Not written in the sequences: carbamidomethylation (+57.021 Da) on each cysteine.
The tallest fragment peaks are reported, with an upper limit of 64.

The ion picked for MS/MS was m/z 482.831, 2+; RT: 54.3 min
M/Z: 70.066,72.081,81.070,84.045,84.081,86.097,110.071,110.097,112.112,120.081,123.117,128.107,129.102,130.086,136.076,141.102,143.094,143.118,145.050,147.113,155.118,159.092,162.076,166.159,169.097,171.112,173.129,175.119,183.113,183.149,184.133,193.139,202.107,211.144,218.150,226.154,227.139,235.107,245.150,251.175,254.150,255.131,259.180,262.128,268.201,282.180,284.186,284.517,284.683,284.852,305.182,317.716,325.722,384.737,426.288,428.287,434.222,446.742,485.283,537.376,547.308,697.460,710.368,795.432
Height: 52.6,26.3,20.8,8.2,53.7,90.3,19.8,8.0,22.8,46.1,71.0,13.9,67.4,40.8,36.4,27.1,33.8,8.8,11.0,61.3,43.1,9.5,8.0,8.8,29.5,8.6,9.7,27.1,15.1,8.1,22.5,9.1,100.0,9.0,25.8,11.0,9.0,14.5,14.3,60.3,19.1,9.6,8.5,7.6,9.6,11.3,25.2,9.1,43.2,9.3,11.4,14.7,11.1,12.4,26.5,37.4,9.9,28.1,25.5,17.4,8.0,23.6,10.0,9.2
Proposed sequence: [+26.0157]-LKGIVPLAK
Chance of being right: 75%
Not ruled out: -
Observed mass: 963.647 Da
Peaks accounted for: 70.066 immonium P | 72.081 immonium V | 84.081 immonium K-NH3 | 86.097 immonium L/I | 112.112 a1 | 129.102 y1-H2O | 130.086 y1-NH3 | 147.113 y1 | 211.144 b4-NH3(2+) | 218.150 y2 | 251.175 b2-NH3 | 268.201 b2 | 282.180 int PLA | 317.716 b6(2+) | 428.287 y4 | 537.376 b5 | 697.460 y7

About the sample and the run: The sample material stems from Mus musculus. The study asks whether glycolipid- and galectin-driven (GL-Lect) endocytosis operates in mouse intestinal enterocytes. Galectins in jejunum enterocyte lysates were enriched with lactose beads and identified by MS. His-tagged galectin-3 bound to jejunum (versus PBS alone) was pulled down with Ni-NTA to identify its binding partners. The sample: strain: C57BL/6; material: jejunum enterocytes. Digestion protease: trypsin. Fragmentation type: HCD.